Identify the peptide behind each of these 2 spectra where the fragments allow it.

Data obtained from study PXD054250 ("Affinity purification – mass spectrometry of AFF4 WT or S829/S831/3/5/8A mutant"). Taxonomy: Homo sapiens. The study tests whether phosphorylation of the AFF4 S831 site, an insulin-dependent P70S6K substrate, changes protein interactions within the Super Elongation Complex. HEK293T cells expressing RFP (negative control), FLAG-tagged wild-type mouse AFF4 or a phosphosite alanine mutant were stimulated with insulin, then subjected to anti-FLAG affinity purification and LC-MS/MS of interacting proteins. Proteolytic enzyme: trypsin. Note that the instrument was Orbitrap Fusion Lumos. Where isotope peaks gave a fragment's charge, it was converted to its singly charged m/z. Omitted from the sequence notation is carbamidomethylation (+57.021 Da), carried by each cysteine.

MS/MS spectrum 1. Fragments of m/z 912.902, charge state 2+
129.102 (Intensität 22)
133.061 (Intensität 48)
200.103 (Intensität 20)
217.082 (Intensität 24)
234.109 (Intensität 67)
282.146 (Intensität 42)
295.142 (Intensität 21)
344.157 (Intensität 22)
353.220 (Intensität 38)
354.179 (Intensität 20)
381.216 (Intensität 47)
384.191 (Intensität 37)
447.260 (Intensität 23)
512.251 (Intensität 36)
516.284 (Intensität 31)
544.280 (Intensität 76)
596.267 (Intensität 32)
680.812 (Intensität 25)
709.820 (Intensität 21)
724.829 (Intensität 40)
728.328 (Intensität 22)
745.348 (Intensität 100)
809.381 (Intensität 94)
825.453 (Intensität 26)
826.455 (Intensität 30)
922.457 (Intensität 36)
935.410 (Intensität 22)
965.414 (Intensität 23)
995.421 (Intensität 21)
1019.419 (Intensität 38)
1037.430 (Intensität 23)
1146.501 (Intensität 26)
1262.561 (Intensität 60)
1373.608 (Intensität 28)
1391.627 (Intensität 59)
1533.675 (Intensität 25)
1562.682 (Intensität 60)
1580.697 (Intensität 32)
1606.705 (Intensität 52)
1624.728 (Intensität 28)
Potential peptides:
1. KM[+15.9949]ASEREGSGSSGTGEQ[-17.0265]K | 0.30
Assignments:
129.102,y(1)-H2O
1262.561,y(13)
1373.608,y(14)-H2O
1391.627,y(14)

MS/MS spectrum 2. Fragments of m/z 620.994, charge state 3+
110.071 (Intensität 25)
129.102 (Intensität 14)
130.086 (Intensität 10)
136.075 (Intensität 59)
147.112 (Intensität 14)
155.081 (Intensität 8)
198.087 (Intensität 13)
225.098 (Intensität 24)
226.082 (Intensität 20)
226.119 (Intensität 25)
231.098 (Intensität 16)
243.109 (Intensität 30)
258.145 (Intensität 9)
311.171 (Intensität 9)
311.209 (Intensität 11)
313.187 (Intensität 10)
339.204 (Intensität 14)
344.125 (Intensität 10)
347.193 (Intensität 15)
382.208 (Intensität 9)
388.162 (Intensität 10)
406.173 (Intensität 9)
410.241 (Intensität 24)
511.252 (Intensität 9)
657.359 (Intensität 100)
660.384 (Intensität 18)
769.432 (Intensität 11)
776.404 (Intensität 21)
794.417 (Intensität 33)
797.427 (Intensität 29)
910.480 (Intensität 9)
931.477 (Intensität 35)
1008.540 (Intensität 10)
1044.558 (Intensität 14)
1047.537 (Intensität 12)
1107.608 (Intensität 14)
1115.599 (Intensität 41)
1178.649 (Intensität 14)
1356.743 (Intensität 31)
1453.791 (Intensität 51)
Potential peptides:
1. ESSHLTTHKRIHTGEK | 0.30
2. LYSPSQIGAFVLM[+15.9949]KM[+31.9898]K | 0.05
Different peptides fit this precursor.
Assignments, taking the likeliest candidate:
110.071,H immonium
129.102,y(1)-H2O
130.086,y(1)-NH3
147.112,y(1)
258.145,y(2)-H2O
511.252,b(9)++